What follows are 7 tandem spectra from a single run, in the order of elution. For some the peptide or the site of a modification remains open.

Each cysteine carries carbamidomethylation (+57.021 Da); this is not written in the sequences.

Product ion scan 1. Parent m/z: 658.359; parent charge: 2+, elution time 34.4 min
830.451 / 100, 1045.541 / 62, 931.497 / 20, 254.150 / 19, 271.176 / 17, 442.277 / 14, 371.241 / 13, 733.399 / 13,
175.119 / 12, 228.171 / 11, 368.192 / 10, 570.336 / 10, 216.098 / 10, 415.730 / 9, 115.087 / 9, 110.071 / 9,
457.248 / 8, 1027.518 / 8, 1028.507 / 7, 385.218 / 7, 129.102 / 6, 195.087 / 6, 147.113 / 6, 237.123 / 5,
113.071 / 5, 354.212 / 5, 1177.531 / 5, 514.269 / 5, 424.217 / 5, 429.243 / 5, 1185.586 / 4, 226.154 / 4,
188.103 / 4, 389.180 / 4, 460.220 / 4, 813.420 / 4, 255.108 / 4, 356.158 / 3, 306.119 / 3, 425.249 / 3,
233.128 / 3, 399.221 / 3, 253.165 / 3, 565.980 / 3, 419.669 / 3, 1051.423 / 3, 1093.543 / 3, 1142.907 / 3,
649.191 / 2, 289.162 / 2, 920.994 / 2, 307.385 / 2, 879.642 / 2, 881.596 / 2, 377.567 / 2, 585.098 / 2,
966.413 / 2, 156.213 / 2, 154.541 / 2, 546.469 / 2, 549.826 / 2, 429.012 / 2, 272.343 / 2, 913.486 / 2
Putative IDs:
  LR[+0.9840]NTPYQAPVR (prob. 99%)
Peak assignments: 175.119: y1, 188.103: int. NT-CO, 216.098: int. NT, 253.165: b2-H2O, 254.150: b2-NH3, 271.176: b2, 354.212: y3-NH3, 368.192: b3-NH3, 371.241: y3, 385.218: b3, 389.180: int. PYQ, 415.730: y7++, 425.249: y4-NH3, 442.277: y4, 457.248: y8-H2O++, 460.220: int. PYQA, 514.269: y9-H2O++, 570.336: y5, 733.399: y6, 813.420: y7-NH3, 830.451: y7, 913.486: y8-H2O, 931.497: y8, 1028.507: y9-NH3, 1045.541: y9

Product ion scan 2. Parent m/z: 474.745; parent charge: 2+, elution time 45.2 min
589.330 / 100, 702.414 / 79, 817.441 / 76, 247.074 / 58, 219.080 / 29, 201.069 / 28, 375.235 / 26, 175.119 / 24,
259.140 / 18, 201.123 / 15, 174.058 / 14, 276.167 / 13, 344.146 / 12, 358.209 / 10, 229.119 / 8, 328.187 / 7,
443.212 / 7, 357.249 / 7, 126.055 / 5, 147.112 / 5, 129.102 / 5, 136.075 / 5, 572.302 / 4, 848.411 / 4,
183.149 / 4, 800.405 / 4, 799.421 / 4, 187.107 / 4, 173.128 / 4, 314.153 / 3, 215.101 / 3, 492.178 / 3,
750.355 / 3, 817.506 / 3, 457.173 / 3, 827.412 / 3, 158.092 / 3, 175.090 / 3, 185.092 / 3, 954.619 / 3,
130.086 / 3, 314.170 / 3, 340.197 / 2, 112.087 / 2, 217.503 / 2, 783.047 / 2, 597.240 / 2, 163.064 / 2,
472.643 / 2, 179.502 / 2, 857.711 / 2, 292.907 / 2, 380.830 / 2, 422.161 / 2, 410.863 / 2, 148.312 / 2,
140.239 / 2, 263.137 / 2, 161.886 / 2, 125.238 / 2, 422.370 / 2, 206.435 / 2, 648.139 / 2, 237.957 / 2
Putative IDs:
  MDIDVVTR (prob. 99%)
Peak assignments: 112.087: immonium R-NH3, 158.092: y1-NH3, 173.128: int. VT-CO, 175.119: y1, 187.107: int. DV-CO, 201.123: int. VT, 215.101: int. DV, 219.080: a2, 229.119: int. DI, 247.074: b2, 259.140: y2-NH3, 276.167: y2, 314.170: int. DVV, 328.187: int. IDV, 344.146: int. DID, 358.209: y3-NH3, 375.235: y3, 443.212: int. DIDV, 457.173: b4-H2O, 572.302: y5-NH3, 589.330: y5, 702.414: y6, 817.441: y7

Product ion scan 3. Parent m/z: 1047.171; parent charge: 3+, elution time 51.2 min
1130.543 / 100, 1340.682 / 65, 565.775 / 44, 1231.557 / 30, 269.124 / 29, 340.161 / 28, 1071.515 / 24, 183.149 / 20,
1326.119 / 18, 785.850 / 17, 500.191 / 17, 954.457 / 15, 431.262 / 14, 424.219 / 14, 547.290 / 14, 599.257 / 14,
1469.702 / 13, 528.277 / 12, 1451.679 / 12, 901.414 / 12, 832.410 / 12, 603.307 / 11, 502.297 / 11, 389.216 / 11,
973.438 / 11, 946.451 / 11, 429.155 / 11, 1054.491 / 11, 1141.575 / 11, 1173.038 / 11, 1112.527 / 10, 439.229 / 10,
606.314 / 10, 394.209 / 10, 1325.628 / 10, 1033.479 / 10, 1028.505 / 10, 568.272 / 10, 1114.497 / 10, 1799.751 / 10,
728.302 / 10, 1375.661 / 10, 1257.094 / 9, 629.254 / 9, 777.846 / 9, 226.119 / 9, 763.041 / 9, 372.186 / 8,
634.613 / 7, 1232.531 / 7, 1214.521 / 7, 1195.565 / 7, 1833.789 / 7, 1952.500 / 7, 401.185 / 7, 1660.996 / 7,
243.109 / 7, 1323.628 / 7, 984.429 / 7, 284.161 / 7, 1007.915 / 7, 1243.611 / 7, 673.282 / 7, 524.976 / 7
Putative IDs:
  NKDAVNQMAVCPGNAVEPLPSNSENLQNK via the M+1 peak (prob. 90%)
Peak assignments: 226.119: b2-NH3, 243.109: int. NQ, 269.124: int. PGN, 340.161: b3-H2O, 372.186: y3-NH3, 389.216: y3, 429.155: int. CPGN, 439.229: int. PGNAV, 502.297: y4, 528.277: b5, 565.775: y10++, 568.272: int. PGNAVE, 629.254: int. PSNSEN, 785.850: b15++, 832.410: y7, 901.414: b8, 946.451: y8, 954.457: b9-H2O, 1033.479: y9, 1054.491: b10-NH3, 1071.515: b10, 1112.527: y10-H2O, 1130.543: y10, 1214.521: b11-NH3, 1231.557: b11, 1243.611: y11, 1323.628: y12-NH3, 1340.682: y12, 1375.661: b26++, 1469.702: y13

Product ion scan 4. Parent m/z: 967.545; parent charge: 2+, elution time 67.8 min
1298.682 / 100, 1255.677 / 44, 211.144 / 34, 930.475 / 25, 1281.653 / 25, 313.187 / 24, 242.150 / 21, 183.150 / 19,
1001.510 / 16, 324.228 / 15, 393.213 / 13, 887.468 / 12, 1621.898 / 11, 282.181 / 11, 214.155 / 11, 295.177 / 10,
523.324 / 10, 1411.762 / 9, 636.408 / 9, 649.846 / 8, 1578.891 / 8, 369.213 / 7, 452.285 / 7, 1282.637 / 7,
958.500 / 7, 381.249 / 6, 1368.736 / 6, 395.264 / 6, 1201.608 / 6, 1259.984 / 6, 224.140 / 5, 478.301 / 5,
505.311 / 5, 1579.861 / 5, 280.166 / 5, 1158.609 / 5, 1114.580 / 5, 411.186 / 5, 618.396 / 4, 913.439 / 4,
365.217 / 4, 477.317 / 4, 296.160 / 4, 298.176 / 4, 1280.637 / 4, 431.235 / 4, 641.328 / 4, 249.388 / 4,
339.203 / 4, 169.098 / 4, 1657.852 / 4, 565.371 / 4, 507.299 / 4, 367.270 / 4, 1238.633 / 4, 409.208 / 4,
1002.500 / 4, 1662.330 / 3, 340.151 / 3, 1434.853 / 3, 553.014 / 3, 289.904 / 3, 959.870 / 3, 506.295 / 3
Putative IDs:
  QLAPLLPSLAPSSAR[+0.9840]QGAR (prob. 50%)
  QLAPLLPSLAPSSARQ[+0.9840]GAR (prob. 45%)
The fragments leave the site open.
Peak assignments, taking the likeliest candidate: 169.098: int. AP, 183.150: int. PL-CO, 211.144: int. PL, 214.155: a2, 224.140: b2-H2O, 242.150: b2, 280.166: int. LPS-H2O, 282.181: int. LAP, 295.177: b3-H2O, 296.160: b3-NH3, 298.176: int. LPS, 313.187: b3, 324.228: int. PLL, 369.213: int. PSLA, 393.213: b4-NH3, 395.264: int. LAPL, 431.235: y4, 505.311: b5-H2O, 506.295: b5-NH3, 523.324: b5, 618.396: b6-H2O, 636.408: b6, 641.328: y13-NH3++, 649.846: y13++, 913.439: y9-NH3, 930.475: y9, 1001.510: y10, 1281.653: y13-NH3, 1298.682: y13, 1411.762: y14, 1621.898: y16

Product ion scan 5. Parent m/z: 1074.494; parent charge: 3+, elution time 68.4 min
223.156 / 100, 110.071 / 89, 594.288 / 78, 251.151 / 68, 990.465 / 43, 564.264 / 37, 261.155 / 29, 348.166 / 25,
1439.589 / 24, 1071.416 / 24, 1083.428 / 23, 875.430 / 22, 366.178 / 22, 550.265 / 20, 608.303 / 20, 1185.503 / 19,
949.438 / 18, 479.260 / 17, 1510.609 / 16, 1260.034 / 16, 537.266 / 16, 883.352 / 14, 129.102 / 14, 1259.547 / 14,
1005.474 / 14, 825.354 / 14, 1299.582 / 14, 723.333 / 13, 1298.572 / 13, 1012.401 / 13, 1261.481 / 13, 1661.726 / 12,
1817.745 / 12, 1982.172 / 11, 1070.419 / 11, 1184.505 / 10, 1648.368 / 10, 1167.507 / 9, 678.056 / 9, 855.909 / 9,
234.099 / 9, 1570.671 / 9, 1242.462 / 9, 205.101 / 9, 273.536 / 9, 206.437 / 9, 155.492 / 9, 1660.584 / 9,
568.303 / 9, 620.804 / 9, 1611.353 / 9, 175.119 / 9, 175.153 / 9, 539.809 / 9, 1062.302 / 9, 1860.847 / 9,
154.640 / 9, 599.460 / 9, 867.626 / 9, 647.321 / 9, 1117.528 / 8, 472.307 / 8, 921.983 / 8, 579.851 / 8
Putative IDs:
  HIDIDPNNAHILDGNAADLQAECDAFENK via the M+1 peak (prob. 90%)
Peak assignments: 110.071: immonium H, 129.102: y1-H2O, 223.156: a2, 251.151: b2, 261.155: y2, 348.166: b3-H2O, 366.178: b3, 479.260: b4, 537.266: y4, 564.264: b10++, 594.288: b5, 608.303: y5, 620.804: b11++, 647.321: int. PNNAHI, 723.333: y6, 855.909: b16++, 883.352: y7, 990.465: b9, 1005.474: b19++, 1012.401: y8, 1083.428: y9, 1298.572: b24-NH3++, 1439.589: y12

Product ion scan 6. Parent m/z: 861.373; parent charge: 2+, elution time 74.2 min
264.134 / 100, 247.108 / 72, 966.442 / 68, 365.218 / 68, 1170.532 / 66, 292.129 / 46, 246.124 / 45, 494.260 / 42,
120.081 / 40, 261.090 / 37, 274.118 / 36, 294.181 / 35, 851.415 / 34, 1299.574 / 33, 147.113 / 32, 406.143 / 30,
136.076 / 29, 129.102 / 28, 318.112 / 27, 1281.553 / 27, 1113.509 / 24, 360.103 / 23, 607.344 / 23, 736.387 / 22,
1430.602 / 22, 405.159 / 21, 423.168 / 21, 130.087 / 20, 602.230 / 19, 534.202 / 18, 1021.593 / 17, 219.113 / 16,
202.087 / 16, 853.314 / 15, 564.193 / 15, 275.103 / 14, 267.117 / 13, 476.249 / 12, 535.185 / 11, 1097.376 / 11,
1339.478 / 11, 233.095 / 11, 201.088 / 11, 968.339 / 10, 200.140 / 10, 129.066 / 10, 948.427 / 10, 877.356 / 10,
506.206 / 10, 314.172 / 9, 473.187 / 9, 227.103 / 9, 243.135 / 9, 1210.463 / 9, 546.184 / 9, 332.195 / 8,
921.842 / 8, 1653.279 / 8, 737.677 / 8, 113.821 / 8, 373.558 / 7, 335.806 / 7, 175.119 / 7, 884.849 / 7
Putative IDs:
  QYMEGFN[+0.9840]DELEAFK (prob. 99%)
Peak assignments: 120.081: immonium F, 129.102: y1-H2O, 130.087: y1-NH3, 136.076: immonium Y, 147.113: y1, 201.088: int. EA, 219.113: int. AF, 233.095: int. ME-CO, 243.135: int. EL, 261.090: int. ME, 264.134: a2, 274.118: b2-H2O, 275.103: b2-NH3, 292.129: b2, 294.181: y2, 314.172: int. LEA, 318.112: int. MEG, 360.103: int. N[+0.9840]DE, 365.218: y3, 405.159: b3-H2O, 406.143: b3-NH3, 423.168: b3, 473.187: int. N[+0.9840]DEL, 476.249: y4-H2O, 494.260: y4, 534.202: b4-H2O, 535.185: b4-NH3, 607.344: y5, 736.387: y6, 851.415: y7, 853.314: b7-H2O, 948.427: y8-H2O, 966.442: y8, 968.339: b8-H2O, 1113.509: y9, 1170.532: y10, 1210.463: b10-H2O, 1281.553: y11-H2O, 1299.574: y11, 1430.602: y12

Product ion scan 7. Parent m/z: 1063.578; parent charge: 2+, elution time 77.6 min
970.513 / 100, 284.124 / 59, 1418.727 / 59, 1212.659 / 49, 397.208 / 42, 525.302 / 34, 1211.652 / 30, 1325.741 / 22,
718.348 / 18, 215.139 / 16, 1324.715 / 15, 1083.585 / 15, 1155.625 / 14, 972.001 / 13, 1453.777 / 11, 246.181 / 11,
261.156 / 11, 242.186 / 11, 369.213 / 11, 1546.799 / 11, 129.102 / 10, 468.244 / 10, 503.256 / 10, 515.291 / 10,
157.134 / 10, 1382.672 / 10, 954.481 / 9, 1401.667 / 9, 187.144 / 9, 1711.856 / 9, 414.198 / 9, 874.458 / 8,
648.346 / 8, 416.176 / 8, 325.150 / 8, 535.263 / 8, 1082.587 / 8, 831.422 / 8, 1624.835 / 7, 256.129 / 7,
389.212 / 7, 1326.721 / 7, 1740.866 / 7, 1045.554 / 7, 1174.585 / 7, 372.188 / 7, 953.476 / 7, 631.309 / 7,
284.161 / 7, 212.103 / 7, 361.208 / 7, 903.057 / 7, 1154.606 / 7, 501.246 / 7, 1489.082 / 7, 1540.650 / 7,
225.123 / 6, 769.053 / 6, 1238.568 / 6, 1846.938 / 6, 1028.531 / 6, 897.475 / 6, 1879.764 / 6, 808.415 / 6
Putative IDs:
  TLSLSGNQLGALPPQLCSLR via the M+1 peak (prob. 85%)
Peak assignments: 187.144: a2, 215.139: b2, 284.161: b3-H2O, 372.188: int. LSGN, 535.263: y4, 631.309: y5-NH3, 648.346: y5, 897.475: b9-NH3, 953.476: y8-NH3, 954.481: b10-NH3, 970.513: y8, 1083.585: y9, 1155.625: b12, 1211.652: y11, 1212.659: y11 M+1, 1324.715: y12

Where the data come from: Source organism: Homo sapiens. The sample: clinical group: histologically normal; time: adult; material: retina; extract: basic reversed-phase peptide fractionation; method: basic reversed-phase fractionation, LTQ Orbitrap Elite; fraction: 03. The digestion used trypsin. Dissociation method: HCD.